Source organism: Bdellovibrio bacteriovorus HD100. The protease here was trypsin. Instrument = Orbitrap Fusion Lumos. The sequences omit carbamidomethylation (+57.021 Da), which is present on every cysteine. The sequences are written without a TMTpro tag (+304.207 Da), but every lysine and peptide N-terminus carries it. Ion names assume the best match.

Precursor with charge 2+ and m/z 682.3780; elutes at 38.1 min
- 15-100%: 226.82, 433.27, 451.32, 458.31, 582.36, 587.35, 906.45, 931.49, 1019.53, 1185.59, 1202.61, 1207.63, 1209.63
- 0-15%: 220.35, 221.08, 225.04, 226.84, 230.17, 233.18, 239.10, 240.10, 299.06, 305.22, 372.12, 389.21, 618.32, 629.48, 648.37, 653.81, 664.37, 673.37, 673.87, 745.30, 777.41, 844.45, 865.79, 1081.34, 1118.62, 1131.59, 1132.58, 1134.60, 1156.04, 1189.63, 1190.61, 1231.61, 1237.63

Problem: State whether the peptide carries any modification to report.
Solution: The answer is no.

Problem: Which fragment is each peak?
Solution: y4 (458.31), y5 +E (587.35), y7 +QE (844.45), y8 +S (931.49), b1 +Q (433.27), b3 +SQ (648.37), b4 +E (777.41), b5 +E (906.45), b6 +L (1019.53), b7 +V (1118.62), b8 +A (1189.63), precursor-H2O^2 (673.37), precursor-NH3^2 (673.87), intact tag (305.22)

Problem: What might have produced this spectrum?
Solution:
- QSQEELVAR (high, 99%)

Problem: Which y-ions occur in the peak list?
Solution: y4, y5, y7 and y8.

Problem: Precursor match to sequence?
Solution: By calculation the m/z is 682.3787, which means an error of -1.0 ppm.

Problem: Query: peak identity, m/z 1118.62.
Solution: The peak at m/z 1118.62 is b7: the first 7 residues (QSQEELV), charge 1+.

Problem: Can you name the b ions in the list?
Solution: b1, b3, b4, b5, b6, b7 and b8.